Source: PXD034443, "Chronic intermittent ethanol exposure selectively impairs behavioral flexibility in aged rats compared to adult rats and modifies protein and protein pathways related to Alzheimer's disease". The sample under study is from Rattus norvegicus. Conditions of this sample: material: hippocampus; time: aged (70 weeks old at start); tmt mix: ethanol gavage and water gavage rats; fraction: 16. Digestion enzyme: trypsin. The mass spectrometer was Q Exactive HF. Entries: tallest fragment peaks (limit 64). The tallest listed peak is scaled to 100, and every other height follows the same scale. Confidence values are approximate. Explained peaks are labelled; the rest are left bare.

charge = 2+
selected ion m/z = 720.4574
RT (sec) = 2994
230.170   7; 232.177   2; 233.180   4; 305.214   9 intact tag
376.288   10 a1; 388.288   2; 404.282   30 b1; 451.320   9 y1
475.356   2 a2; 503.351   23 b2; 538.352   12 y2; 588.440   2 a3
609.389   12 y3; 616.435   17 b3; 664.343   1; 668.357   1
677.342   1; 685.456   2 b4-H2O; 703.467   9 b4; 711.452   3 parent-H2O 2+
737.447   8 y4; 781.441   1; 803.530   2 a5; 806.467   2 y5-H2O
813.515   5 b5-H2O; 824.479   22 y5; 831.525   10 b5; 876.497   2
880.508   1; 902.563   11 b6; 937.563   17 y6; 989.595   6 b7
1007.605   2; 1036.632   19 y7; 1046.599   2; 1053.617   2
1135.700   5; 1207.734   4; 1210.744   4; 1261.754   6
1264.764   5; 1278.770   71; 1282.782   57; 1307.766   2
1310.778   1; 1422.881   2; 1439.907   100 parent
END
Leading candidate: (+304.21)-VVLSQASK(+304.21) (confidence 99%)
Modified residues: a TMTpro tag on the N-terminus and a TMTpro tag on K8
Calculated monoisotopic mass: 1438.9005 Da
Error: -0.1 ppm
Matched intensity: 64%
Bond coverage: 7 of 7
Source protein: Protein transport protein Sec31A (Sec31a, Q9Z2Q1)
Position in protein: 1239-1246
Species: Rattus norvegicus
Residues the ladder does not order: none